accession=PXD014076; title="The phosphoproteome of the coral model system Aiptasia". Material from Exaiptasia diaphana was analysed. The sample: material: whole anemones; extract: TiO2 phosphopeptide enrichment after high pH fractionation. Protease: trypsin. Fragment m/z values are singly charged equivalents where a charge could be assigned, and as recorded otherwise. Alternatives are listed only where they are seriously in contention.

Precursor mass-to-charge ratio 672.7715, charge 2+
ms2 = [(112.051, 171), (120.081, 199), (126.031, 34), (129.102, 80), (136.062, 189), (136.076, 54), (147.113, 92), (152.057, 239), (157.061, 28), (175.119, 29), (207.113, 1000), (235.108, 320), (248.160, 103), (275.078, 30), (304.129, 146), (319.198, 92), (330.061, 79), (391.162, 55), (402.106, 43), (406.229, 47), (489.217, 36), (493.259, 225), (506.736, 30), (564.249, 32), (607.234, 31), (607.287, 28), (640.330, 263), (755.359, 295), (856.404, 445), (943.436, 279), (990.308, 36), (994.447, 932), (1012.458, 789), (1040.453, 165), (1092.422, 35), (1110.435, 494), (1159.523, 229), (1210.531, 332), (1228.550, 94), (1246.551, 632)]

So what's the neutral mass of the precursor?
Taking the proton mass 1.00728 off the m/z and then multiplying by 2 gives 1343.528 Da.

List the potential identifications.
SFS(ph)STDFSSATK
Est. probability: 0.99

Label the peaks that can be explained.
207.11 (a2), 1012.46 (y10-H3PO4), 1110.44 (y10), 856.40 (y8), 235.11 (b2), 755.36 (y7), 943.44 (y9), 640.33 (y6), 1159.52 (y11-H3PO4), 493.26 (y5), 120.08 (Imm-F), 304.13 (b3-H3PO4), 248.16 (y2), 147.11 (y1), 319.20 (y3), 129.10 (y1-H2O), 391.16 (b4-H3PO4), 406.23 (y4), 402.11 (b3), 1092.42 (y10-H2O), 607.23 (b6-H3PO4), 506.74 (y10-H3PO4^2)

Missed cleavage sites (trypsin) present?
Zero missed sites.